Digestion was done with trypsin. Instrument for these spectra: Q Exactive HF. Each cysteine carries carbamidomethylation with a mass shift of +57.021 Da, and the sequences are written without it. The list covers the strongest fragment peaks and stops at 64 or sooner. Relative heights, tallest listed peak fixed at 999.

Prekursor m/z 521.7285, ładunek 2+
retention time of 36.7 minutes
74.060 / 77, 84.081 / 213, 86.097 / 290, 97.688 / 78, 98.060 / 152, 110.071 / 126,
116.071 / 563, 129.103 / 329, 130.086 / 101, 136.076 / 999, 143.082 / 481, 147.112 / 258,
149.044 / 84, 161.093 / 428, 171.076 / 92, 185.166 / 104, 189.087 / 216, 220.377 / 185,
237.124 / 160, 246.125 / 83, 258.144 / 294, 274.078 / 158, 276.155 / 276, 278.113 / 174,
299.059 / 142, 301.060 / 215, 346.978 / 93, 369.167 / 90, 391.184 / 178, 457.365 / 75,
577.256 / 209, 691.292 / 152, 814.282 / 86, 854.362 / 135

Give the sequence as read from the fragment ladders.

The precursor ion (m/z 521.7285, charge 2+) has a neutral mass of 1041.442 Da.

y series, read from the C-terminus, starting from water plus a proton (19.018):
y1 147.112: +128.094 = K
y2 276.155: +129.043 = E
y3 391.184: +115.029 = D
y4 577.256: +186.072 = W
y5 691.292: +114.036 = N
y6 854.362: +163.070 = Y
Last y ion to whole peptide (MH+): 188.09 = a gap consistent with S + T

What the steps support is [188.09 Da]YNWDEK; they leave the rest open.

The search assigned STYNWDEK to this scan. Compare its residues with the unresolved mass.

The gap of 188.09 is ST, calculated 188.080.
The whole peptide comes to 1041.440 Da, against 1041.442 measured.

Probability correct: 0.99
Ions assigned: 136.076 Imm-Y, 161.093 a(2), 129.103 y(1)-H2O, 258.144 y(2)-H2O, 276.155 y(2), 147.112 y(1), 189.087 b(2), 84.081 Imm-K-NH3, 577.256 y(4), 391.184 y(3), 278.113 int(YN), 691.292 y(5), 854.362 y(6), 130.086 y(1)-NH3, 171.076 b(2)-H2O, 74.060 Imm-T